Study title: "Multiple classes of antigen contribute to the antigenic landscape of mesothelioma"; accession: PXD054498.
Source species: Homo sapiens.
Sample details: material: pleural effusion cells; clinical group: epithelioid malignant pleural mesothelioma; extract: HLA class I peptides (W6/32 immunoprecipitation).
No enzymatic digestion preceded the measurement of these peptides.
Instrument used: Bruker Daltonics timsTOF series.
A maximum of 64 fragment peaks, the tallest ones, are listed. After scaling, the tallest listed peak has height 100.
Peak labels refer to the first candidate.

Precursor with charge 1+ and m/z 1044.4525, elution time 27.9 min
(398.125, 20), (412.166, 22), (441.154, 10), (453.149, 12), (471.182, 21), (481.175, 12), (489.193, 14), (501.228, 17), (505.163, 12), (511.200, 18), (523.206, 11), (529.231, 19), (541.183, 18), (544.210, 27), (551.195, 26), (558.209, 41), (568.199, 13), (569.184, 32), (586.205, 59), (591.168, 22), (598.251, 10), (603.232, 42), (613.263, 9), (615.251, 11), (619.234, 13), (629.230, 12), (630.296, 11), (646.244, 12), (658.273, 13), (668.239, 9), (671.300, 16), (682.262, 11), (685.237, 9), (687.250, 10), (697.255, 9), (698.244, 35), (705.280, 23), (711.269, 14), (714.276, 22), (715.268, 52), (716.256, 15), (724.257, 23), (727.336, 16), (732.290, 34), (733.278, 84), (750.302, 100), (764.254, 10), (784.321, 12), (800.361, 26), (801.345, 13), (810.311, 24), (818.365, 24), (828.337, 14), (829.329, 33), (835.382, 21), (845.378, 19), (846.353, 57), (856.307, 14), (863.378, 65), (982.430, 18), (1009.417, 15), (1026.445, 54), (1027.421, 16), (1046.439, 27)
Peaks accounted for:
b5-H2O	471.182
b5	489.193
b6-NH3	586.205
b6	603.232
y6	727.336
b7-H2O	732.290
b7-NH3	733.278
b7	750.302
a8	835.382
b8-H2O	845.378
b8-NH3	846.353
b8	863.378
precursor-H2O	1026.445
precursor-NH3	1027.421
Best candidate: STENGNFLY (99%)
Mods: none | Chemical formula: C46H65N11O17 | Error: -10.3 ppm | Intensity explained: 40% | Bond coverage: 5 of 8 | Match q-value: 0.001 | From protein: BLOC-3 complex member HPS1 (HPS1, Q92902)